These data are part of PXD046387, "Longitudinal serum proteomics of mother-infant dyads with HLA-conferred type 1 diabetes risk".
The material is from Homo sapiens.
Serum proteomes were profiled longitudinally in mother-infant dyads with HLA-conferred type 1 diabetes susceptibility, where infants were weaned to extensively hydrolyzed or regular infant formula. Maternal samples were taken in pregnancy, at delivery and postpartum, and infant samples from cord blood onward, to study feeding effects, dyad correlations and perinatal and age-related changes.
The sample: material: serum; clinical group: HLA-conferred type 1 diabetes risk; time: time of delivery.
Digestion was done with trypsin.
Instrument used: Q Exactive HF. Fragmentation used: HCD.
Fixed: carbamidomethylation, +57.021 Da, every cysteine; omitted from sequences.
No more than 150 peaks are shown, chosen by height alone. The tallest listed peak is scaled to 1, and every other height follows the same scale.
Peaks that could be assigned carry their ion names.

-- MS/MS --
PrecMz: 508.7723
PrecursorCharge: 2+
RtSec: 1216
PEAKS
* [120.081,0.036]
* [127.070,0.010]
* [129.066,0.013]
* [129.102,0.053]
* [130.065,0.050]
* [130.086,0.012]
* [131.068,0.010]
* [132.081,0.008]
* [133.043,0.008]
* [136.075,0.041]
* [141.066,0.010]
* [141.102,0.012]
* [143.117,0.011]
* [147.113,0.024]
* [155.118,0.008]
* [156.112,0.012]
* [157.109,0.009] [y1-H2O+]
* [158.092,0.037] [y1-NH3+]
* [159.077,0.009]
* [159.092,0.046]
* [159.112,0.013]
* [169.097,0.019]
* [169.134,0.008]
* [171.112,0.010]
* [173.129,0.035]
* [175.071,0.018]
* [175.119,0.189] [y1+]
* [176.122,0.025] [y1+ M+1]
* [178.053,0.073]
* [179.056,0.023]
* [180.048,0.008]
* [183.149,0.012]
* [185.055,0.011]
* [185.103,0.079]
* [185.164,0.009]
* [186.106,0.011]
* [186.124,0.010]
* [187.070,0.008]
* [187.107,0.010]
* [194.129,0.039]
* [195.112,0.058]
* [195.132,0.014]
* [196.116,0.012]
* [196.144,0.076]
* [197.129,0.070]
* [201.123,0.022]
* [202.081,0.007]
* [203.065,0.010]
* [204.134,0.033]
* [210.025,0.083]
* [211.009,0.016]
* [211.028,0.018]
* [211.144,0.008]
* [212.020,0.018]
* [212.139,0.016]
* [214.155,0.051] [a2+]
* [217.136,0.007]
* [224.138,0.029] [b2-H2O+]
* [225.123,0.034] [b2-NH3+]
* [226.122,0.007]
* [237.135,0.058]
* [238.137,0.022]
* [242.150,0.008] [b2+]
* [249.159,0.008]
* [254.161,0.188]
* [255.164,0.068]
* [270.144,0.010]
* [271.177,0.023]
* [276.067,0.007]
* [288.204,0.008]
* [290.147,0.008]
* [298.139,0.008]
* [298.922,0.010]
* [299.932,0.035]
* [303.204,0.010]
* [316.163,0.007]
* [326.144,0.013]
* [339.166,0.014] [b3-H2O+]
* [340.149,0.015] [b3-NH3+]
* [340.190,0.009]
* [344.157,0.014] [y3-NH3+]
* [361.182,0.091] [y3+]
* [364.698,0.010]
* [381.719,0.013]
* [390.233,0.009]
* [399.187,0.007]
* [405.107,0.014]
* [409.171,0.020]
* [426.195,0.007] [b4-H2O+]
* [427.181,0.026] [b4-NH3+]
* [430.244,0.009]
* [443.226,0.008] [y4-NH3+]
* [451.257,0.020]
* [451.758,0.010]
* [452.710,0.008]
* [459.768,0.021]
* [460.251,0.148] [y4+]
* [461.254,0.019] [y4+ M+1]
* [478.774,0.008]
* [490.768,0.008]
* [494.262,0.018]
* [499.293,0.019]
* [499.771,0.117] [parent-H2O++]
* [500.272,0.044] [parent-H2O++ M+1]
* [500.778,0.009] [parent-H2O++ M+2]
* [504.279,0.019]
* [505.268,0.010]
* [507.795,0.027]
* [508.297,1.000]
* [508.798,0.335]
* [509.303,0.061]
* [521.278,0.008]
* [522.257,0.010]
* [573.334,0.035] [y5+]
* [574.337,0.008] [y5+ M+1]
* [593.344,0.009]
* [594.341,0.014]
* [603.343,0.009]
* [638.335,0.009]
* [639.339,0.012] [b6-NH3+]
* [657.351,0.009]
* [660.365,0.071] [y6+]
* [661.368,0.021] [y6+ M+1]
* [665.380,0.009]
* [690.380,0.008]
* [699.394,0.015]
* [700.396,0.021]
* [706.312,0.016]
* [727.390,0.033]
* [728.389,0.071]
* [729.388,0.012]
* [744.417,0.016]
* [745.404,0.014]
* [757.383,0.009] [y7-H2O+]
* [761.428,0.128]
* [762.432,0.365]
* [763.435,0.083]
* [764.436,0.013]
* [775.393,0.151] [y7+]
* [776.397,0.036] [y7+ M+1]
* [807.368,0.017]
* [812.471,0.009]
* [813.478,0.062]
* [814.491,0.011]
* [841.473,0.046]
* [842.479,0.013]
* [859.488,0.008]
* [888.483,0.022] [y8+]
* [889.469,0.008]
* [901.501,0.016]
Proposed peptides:
- QLDSIVGER (prob. 0.99)
Elemental formula: C42H73N13O16
Precursor mass error: +0.2 ppm
Bonds covered: 7 of 8
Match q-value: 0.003
Neutral mass: 1015.530 Da
Order taken from the database: G7-E8